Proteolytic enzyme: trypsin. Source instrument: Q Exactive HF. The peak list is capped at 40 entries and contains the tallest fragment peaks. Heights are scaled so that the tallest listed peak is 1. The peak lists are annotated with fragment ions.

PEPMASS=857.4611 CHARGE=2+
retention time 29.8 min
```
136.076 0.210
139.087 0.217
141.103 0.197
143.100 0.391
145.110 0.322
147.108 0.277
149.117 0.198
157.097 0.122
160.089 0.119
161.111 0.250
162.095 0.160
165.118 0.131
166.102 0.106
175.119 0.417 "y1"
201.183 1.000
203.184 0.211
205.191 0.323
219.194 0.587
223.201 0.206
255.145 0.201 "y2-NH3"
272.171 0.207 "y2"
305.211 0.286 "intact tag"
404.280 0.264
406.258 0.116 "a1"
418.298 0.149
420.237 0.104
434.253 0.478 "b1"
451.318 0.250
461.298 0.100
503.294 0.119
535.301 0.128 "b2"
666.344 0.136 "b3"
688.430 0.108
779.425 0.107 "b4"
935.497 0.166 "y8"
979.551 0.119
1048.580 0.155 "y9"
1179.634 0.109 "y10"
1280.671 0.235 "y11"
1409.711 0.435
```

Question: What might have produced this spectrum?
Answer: (itraq8)-ETMLTFSNTLPR
Probability correct: 0.99

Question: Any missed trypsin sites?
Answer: Zero missed sites.